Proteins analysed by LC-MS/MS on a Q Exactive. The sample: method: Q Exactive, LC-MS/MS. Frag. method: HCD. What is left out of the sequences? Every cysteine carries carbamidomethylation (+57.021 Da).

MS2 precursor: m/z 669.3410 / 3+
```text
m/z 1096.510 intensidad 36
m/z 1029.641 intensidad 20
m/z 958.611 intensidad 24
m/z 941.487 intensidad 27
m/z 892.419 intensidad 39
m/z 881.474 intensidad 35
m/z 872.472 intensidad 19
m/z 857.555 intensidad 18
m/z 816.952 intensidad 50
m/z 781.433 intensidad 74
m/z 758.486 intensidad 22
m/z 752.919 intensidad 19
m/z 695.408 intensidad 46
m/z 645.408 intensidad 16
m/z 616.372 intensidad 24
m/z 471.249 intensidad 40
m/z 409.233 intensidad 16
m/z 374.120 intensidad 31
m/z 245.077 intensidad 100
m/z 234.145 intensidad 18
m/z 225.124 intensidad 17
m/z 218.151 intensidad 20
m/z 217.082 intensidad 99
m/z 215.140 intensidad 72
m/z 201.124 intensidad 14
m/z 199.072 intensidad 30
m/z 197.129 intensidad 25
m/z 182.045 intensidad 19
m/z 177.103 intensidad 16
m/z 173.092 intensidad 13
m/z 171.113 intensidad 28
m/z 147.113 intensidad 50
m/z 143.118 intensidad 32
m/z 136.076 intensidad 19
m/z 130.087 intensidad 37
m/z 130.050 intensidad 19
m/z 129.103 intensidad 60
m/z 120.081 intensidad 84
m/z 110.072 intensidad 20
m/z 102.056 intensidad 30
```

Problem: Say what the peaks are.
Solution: 102.056 imm E | 129.103 y1-H2O | 130.087 y1-NH3 | 147.113 y1 | 173.092 int(TA) | 201.124 y2-NH3 | 217.082 a2 | 218.151 y2 | 245.077 b2 | 374.120 b3 | 616.372 y12++ | 645.408 y6 | 695.408 y14++ | 752.919 y15++ | 758.486 y7 | 781.433 y16++ | 816.952 y17++ | 857.555 y8 | 872.472 y18-H2O++ | 881.474 y18++ | 958.611 y9 | 1029.641 y10

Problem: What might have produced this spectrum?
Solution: N(deam)EEAGDGTTTATVLARSIAK
Confidence: secure, 99%

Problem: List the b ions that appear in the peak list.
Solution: b2 and b3.

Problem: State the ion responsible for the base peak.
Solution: The peak at m/z 245.077 belongs to b2, i.e. the first 2 residues (NE), charge 1+.

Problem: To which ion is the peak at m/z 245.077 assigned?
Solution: Assignment for m/z 245.077: b2, i.e. the first 2 residues (NE), charge 1+.